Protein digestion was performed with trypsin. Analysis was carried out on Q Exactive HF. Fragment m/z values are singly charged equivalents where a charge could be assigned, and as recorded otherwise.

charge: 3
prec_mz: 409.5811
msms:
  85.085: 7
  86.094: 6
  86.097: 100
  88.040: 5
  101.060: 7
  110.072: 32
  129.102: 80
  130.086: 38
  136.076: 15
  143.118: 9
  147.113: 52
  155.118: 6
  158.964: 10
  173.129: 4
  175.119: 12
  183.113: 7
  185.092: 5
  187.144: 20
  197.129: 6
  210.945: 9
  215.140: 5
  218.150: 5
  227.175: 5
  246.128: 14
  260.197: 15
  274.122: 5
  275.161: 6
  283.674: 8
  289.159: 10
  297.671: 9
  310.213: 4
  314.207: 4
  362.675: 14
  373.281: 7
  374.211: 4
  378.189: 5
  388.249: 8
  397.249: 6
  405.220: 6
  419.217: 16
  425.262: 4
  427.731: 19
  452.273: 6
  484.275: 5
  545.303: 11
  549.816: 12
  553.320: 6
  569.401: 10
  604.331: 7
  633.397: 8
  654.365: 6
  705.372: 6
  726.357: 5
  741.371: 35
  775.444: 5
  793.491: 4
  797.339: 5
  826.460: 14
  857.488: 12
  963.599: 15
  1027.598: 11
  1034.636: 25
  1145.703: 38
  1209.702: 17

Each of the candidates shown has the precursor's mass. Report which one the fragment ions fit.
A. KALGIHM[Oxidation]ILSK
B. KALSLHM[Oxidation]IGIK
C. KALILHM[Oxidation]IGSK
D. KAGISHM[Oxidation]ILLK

D. The matched b and y ions number 4 for A, 5 for B, 3 for C and 12 for D.

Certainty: 0.99
What each peak is: imm(L/I) 86.097; imm(H) 110.072; y1-H2O 129.102; y1-NH3 130.086; y1 147.113; b2-NH3 183.113; y3++ 187.144; int. IL 227.175; y2 260.197; b6-NH3++ 289.159; b6++ 297.671; b7-NH3++ 362.675; y3 373.281; int. M[Oxidation]IL 374.211; prec-CH4SO+++ 388.249; b8-NH3++ 419.217; b8++ 427.731; b9++ 484.275; y10++ 549.816; y5-CH4SO 569.401; y5 633.397; b7 741.371; y7-CH4SO 793.491; y7 857.488; y9-CH4SO 963.599; y9 1027.598; y10-CH4SO 1034.636